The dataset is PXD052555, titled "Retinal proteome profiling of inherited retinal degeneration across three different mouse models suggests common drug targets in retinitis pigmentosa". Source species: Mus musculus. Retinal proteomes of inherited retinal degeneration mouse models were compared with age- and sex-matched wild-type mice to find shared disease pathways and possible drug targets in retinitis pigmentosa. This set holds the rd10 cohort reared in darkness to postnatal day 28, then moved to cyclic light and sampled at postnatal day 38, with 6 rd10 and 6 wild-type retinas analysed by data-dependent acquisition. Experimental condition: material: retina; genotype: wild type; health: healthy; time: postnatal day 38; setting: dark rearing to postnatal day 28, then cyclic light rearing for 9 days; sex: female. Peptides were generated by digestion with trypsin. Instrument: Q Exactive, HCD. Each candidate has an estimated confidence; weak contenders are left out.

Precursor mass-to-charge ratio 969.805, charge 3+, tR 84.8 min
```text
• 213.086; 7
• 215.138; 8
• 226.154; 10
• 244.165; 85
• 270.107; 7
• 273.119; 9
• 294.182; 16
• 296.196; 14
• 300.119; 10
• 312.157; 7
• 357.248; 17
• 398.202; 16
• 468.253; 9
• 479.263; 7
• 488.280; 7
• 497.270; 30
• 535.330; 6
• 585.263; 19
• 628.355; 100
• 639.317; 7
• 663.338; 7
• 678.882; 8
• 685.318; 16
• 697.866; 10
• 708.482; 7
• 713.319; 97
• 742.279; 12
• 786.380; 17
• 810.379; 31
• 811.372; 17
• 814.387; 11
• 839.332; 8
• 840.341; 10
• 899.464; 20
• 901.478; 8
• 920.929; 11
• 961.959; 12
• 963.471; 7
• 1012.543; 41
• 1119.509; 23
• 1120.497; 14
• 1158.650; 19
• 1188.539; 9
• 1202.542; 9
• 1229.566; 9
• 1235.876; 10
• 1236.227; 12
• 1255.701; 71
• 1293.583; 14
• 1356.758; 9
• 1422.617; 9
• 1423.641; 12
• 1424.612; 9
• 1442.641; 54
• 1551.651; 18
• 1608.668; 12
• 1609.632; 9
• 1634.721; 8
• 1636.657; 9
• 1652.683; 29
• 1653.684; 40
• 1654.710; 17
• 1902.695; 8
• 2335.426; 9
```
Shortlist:
1. [+42.0106]-AEGERQPPPDSSEETPPTTQNFIIPK | 90%
Molecular formula: C126H195N33O46 | Calculated mass: 2906.3934 Da | Cleavages seen: 12 of 25 | Protein match: Serine/threonine-protein phosphatase 2A activator (Ptpa, P58389) | Residues: 2-27 | Protein's organism: Mus musculus
Identified fragments:
```text
• 213.086; 7 [internal PD]
• 215.138; 8 [unassigned]
• 226.154; 10 [y2-H2O+]
• 244.165; 85 [y2+]
• 270.107; 7 [unassigned]
• 273.119; 9 [unassigned]
• 294.182; 16 [unassigned]
• 296.196; 14 [unassigned]
• 300.119; 10 [b3+]
• 312.157; 7 [unassigned]
• 357.248; 17 [y3+]
• 398.202; 16 [unassigned]
• 468.253; 9 [unassigned]
• 479.263; 7 [unassigned]
• 488.280; 7 [unassigned]
• 497.270; 30 [unassigned]
• 535.330; 6 [unassigned]
• 585.263; 19 [b5+]
• 628.355; 100 [y11++]
• 639.317; 7 [unassigned]
• 663.338; 7 [unassigned]
• 678.882; 8 [y12++]
• 685.318; 16 [unassigned]
• 697.866; 10 [unassigned]
• 708.482; 7 [unassigned]
• 713.319; 97 [b6+]
• 742.279; 12 [unassigned]
• 786.380; 17 [unassigned]
• 810.379; 31 [b7+]
• 811.372; 17 [unassigned]
• 814.387; 11 [unassigned]
• 839.332; 8 [unassigned]
• 840.341; 10 [unassigned]
• 899.464; 20 [unassigned]
• 901.478; 8 [unassigned]
• 920.929; 11 [unassigned]
• 961.959; 12 [unassigned]
• 963.471; 7 [unassigned]
• 1012.543; 41 [unassigned]
• 1119.509; 23 [b10+]
• 1120.497; 14 [unassigned]
• 1158.650; 19 [y10+]
• 1188.539; 9 [b11-H2O+]
• 1202.542; 9 [unassigned]
• 1229.566; 9 [unassigned]
• 1235.876; 10 [unassigned]
• 1236.227; 12 [unassigned]
• 1255.701; 71 [y11+]
• 1293.583; 14 [b12+]
• 1356.758; 9 [y12+]
• 1422.617; 9 [b13+]
• 1423.641; 12 [unassigned]
• 1424.612; 9 [unassigned]
• 1442.641; 54 [unassigned]
• 1551.651; 18 [b14+]
• 1608.668; 12 [unassigned]
• 1609.632; 9 [unassigned]
• 1634.721; 8 [unassigned]
• 1636.657; 9 [unassigned]
• 1652.683; 29 [b15+]
• 1653.684; 40 [b15+ isotope]
• 1654.710; 17 [unassigned]
• 1902.695; 8 [unassigned]
• 2335.426; 9 [unassigned]
```